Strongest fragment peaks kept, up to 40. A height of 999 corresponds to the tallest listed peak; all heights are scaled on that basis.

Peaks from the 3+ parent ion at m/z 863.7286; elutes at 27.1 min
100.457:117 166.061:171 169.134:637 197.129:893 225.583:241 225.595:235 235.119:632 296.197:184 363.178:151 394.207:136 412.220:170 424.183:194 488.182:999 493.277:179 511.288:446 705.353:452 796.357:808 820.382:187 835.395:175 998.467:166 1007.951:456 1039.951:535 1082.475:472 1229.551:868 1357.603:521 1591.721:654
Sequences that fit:
#1 VPVSQPGM[Oxidation]ADPHQFFDDTSSAPSR (confidence 0.85)
Modified residues: oxidation on M8 | Elemental formula: C111H165N31O39S | Calculated mass: 2588.1602 Da | Error: +1.5 ppm | Intensity explained: 88% | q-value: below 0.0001 | Protein: Protein YIF1B (Yif1b, Q9CX30) | Organism: Mus musculus | Neutral mass: 2588.164 Da
Ion assignments:
  169.134 a2
  197.129 b2
  235.119 int. PH
  296.197 b3
  363.178 int. PHQ
  412.220 int. PVSQ
  488.182 int. PGM[Oxidation]AD
  493.277 b5-H2O
  511.288 b5
  705.353 y7
  796.357 y14^2
  820.382 y8
  998.467 b10
  1007.951 y19-CH4SO^2
  1039.951 y19^2
  1082.475 y10
  1229.551 y11
  1357.603 y12
  1591.721 y14

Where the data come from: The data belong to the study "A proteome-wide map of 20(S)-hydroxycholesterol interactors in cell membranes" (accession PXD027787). The analysed material came from Mus musculus. Experimental condition: strain: NIH3T3; material: cell lysate; extract: biotinylated 20(S)-hydroxycholesterol probe pulldown. Enzymatic digestion was performed using trypsin. These are HCD spectra.